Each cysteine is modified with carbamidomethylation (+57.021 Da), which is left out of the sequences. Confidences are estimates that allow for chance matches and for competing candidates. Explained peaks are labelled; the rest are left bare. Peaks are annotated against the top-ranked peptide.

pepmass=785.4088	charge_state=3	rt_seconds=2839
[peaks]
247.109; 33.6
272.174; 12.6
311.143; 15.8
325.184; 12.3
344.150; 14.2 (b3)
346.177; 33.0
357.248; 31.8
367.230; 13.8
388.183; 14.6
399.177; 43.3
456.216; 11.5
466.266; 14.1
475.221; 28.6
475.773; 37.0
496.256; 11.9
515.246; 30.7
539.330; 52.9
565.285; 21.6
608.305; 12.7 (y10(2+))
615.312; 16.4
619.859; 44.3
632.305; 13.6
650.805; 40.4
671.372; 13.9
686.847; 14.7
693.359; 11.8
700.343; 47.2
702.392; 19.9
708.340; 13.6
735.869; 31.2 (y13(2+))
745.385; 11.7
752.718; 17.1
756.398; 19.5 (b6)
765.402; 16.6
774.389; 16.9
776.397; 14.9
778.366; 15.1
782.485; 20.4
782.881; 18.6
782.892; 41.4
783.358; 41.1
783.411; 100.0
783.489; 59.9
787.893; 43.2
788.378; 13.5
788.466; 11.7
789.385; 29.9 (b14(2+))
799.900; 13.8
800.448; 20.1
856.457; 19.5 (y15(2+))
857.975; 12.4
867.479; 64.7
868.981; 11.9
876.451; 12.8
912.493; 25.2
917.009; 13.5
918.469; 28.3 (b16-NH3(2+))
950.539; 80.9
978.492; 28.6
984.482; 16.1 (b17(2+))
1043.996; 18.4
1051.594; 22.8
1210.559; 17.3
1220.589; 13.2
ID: VDEWLLKPSAAHDDFKDVLR
Probability: 90%
Other candidates: none
Calculated monoisotopic mass: 2353.2066 Da
Error: -0.9 ppm

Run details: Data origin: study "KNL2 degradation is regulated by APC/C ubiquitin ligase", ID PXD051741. The sample is from Arabidopsis thaliana. Conditions of this sample: extract: IgG bead affinity purification, in-gel tryptic digest. Digestion protease: trypsin. The measurements were made on maXis.